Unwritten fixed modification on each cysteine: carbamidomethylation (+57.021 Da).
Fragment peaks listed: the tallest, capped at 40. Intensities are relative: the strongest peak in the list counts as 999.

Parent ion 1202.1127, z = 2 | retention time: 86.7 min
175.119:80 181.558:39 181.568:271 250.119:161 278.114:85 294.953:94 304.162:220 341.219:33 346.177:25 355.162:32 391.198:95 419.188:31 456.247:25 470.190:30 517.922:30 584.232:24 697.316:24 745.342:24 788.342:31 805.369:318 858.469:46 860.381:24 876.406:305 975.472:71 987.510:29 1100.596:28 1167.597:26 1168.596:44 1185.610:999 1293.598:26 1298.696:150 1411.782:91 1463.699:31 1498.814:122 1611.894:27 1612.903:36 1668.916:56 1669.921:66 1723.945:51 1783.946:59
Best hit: NYINDN[Deamidated]GLSLIPLVAPSTTDER, 98%
PTMs: deamidation on N6
Elemental formula: C104H167N27O38
Calculated monoisotopic mass: 2402.1965 Da
Explained intensity: 77%
Bonds covered: 15 of 21
Protein match: Tryptophan synthase (TRP5, P00931)
Taxon: Saccharomyces cerevisiae
Order not fixed by the main ion series: N1-Y2, N4-D5, P12-L13, P16-T19
Peaks accounted for:
- 1185.610: y11
- 805.369: y7
- 876.406: y8
- 304.162: y2
- 250.119: a2
- 1298.696: y12
- 1498.814: y14
- 391.198: b3
- 1411.782: y13
- 278.114: b2
- 175.119: y1
- 975.472: y9
- 1669.921: y16 isotope
- 1783.946: y17
- 1668.916: y16
- 1612.903: y15 isotope
- 419.188: y3
- 788.342: y7-NH3
- 1611.894: y15
- 1167.597: y11-H2O

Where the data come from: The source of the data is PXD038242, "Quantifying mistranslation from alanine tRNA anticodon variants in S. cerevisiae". Organism: Saccharomyces cerevisiae. Sample details: material: cells; medium: medium lacking leucine and uracil. Digestion of the proteins employed trypsin. Spectra were recorded on Orbitrap Eclipse using HCD fragmentation.